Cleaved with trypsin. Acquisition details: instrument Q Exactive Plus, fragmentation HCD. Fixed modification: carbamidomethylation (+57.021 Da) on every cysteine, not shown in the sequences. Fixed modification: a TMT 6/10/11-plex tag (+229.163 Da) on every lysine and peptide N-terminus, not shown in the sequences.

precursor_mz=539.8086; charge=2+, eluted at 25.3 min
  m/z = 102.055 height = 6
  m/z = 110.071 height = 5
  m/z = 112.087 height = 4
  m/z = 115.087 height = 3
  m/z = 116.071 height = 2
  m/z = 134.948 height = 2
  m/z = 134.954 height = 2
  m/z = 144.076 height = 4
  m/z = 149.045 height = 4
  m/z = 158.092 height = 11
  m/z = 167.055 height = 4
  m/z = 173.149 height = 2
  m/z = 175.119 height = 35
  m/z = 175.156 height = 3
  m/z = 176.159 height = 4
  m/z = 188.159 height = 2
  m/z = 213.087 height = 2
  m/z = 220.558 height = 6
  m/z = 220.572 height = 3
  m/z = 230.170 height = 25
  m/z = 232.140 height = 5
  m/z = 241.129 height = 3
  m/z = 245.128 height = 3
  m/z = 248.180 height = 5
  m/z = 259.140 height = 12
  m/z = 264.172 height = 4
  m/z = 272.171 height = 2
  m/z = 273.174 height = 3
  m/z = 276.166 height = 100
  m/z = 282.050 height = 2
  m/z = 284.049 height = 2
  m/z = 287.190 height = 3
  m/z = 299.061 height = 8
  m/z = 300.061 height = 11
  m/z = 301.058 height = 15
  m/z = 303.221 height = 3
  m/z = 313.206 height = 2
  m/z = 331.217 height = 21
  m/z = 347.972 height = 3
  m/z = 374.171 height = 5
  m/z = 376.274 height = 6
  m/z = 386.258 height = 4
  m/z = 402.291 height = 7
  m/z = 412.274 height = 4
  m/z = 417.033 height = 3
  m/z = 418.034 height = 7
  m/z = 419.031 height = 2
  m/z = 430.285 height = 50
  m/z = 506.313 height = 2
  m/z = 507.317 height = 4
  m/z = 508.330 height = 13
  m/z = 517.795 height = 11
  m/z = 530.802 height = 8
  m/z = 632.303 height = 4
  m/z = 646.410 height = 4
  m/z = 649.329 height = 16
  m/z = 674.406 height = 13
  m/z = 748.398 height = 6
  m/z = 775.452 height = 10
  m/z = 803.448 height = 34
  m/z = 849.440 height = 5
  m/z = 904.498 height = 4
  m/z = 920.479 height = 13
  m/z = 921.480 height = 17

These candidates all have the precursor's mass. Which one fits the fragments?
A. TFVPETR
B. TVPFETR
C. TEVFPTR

B. The b and y ions that match come to 7 for A, 9 for B and 6 for C.

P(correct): 95%
Assigned peaks:
ion	m/z
y1+	175.119
y2+	276.166
y5+	649.329
y6+	748.398
b1+	331.217
b2+	430.285
b4+	674.406
b5+	803.448
b6+	904.498
y1-NH3+	158.092
y2-NH3+	259.140
y5-NH3+	632.303
b2-H2O+	412.274
a1+	303.221
a2+	402.291
a4+	646.410
a5+	775.452
p-H2O++	530.802
internal-PF	245.128
internal-PFE	374.171
E immonium	102.055
R-NH3 immonium	112.087
intact tag	230.170